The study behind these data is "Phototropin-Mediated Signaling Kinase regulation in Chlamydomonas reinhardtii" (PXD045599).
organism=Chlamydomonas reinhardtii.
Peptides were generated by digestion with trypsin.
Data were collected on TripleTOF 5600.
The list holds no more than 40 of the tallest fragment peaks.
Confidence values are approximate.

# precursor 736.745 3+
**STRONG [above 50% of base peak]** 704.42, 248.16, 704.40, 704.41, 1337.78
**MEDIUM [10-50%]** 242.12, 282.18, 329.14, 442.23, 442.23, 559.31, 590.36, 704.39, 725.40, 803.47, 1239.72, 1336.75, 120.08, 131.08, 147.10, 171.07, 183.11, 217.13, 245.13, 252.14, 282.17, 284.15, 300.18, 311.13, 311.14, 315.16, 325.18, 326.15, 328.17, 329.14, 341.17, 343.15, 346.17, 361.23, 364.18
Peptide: SATSIVVTLPFTSTVNGATLTK
How sure: about even, 60%
Runners-up: none in contention
Neutral mass: 2207.213 Da
Identified fragments: y(7) (704.40), b(4)-18 (329.14), b(5)-18 (442.23), b(6) (559.31), y(6) (590.36), y(14)^2 (725.40), y(8) (803.47)